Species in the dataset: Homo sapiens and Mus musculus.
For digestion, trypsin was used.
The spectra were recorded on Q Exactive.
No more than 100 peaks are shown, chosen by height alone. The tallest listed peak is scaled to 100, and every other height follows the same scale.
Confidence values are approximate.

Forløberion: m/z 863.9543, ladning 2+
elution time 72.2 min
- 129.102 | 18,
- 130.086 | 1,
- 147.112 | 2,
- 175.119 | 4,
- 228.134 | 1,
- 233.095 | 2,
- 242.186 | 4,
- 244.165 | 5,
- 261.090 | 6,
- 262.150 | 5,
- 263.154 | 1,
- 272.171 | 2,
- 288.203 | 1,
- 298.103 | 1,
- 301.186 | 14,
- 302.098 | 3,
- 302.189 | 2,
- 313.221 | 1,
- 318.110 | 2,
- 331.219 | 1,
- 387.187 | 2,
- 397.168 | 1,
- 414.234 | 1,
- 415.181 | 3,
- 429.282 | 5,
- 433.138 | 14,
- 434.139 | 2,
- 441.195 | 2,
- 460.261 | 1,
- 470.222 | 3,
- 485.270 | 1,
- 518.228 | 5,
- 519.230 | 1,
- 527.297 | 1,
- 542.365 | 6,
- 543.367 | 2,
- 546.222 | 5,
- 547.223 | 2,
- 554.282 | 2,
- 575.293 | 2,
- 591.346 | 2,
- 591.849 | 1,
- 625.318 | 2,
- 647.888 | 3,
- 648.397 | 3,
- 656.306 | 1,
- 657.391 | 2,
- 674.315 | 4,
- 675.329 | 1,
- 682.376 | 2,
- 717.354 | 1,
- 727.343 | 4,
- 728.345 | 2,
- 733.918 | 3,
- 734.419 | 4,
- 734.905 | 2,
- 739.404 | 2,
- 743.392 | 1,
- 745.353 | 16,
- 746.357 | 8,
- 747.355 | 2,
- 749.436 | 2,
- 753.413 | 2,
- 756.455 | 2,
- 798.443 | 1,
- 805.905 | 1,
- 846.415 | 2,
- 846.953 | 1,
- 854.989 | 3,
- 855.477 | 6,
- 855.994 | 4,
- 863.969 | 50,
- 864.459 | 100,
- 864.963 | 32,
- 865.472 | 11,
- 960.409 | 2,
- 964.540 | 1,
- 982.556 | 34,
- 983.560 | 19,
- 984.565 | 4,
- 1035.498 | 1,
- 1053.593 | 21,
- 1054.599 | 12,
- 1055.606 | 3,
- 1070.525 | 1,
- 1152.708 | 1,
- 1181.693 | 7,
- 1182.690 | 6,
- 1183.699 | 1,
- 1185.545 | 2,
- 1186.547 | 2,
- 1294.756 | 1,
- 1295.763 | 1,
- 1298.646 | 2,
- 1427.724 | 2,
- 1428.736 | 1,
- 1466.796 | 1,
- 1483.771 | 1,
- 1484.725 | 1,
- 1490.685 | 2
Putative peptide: MEGDLKAPEVDIKGPK (prob. 99%)
Modifications: none
Elemental formula: C75H127N19O25S
Share of listed intensity explained: 53%
Bonds covered: 14 of 15
From protein: Neuroblast differentiation-associated protein AHNAK (AHNAK, Q09666)
Taxon: Homo sapiens
Order taken from the database: P8-E9
Peak labels: y9 = 982.556, y10 = 1053.593, y9 isotope = 983.560, y1-H2O = 129.102, b7 = 745.353, b4 = 433.138, y3 = 301.186, y10 isotope = 1054.599, b7 isotope = 746.357, y11 = 1181.693, b2 = 261.090, y5 = 542.365, y11 isotope = 1182.690, b5 = 546.222, a5 = 518.228, y4 = 429.282, y2 = 244.165, LK internal = 242.186, y14^2 isotope = 734.419, b7-H2O = 727.343, y9 2nd isotope = 984.565, b6 = 674.315, EGDL internal = 415.181, y14^2 = 733.918, EGD internal = 302.098, y10 2nd isotope = 1055.606, y12^2 = 647.888, y6 = 657.391, b7-H2O isotope = 728.345, PEVDI internal = 554.282, a2 = 233.095, b4 isotope = 434.139, b11 = 1185.545, y3 isotope = 302.189, PEVDIK internal = 682.376, y1 = 147.112, b12 = 1298.646, y7 = 756.455, b3 = 318.110, b11 isotope = 1186.547, b7 2nd isotope = 747.355, b5 isotope = 547.223, y5 isotope = 543.367, y11^2 = 591.346, PEVD internal = 441.195, y11^2 isotope = 591.849, a7 = 717.354, y11 2nd isotope = 1183.699, b10 = 1070.525, GDLK internal = 414.234, y15^2 = 798.443, a5 isotope = 519.230, b6-H2O = 656.306, y12 isotope = 1295.763, y10^2 = 527.297, LKA internal = 313.221, y14 = 1466.796, y12 = 1294.756, y1-NH3 = 130.086, b14 = 1483.771, y9-H2O = 964.540